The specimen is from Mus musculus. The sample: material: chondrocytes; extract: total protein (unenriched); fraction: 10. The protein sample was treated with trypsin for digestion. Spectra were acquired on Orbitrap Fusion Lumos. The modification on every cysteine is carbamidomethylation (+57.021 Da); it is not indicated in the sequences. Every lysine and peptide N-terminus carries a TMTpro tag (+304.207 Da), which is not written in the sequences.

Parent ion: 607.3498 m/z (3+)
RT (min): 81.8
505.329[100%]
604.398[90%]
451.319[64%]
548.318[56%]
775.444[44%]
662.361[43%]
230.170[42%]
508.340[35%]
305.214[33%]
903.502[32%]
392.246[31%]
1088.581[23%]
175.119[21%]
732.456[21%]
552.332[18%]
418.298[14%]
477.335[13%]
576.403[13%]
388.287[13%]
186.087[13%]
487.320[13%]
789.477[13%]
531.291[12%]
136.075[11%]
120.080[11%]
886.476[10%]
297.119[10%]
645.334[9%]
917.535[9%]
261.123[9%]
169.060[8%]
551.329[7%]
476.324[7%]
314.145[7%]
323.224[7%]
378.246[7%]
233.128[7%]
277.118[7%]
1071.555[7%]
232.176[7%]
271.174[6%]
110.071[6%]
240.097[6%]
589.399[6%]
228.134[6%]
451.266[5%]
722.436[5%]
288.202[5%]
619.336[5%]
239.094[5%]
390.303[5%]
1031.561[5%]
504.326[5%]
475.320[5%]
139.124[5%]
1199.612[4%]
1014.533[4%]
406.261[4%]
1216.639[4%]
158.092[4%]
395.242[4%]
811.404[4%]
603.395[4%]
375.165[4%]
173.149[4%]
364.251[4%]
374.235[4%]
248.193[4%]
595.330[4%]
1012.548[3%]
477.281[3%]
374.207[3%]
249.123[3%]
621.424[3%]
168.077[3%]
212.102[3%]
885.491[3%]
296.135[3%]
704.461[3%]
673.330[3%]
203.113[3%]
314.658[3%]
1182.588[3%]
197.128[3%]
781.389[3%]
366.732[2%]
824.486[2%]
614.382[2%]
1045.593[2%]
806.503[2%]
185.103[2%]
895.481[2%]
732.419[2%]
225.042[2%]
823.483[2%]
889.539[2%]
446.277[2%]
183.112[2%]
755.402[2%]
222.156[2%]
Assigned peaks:
m/z 505.329: b2
m/z 604.398: b3
m/z 548.318: y4
m/z 775.444: y6
m/z 662.361: y5
m/z 305.214: whole tag
m/z 903.502: y7
m/z 392.246: b1
m/z 1088.581: y9
m/z 175.119: y1
m/z 732.456: b4
m/z 477.335: a2
m/z 576.403: a3
m/z 186.087: int. QG
m/z 487.320: b2-H2O
m/z 789.477: b5
m/z 531.291: y4-NH3
m/z 136.075: imm(Y)
m/z 886.476: y7-NH3
m/z 645.334: y5-NH3
m/z 917.535: b6
m/z 261.123: int. PY
m/z 314.145: int. QGQ
m/z 233.128: int. PY-CO
m/z 1071.555: y9-NH3
m/z 271.174: y2-NH3
m/z 228.134: int. VQ
m/z 451.266: y3
m/z 288.202: y2
m/z 1031.561: y8
m/z 1199.612: y10-NH3
m/z 1014.533: y8-NH3
m/z 1216.639: y10
m/z 158.092: y1-NH3
m/z 375.165: int. NPY
m/z 364.251: a1
m/z 374.207: int. PYL
m/z 212.102: int. NP
m/z 704.461: a4
m/z 1045.593: b7
m/z 889.539: a6
Plausible peptides:
* SLVQGQQLNPYLR | confident
Monoisotopic mass: 1819.0277 Da
Matched intensity: 63%
Protein: Ubiquitin-protein ligase E3A (Ube3a, O08759)
Location: 507-519
Taxon: Mus musculus
Precursor neutral mass: 1819.028 Da
Peptide ends: one end was not made by the enzyme
Residues the ladder does not order: none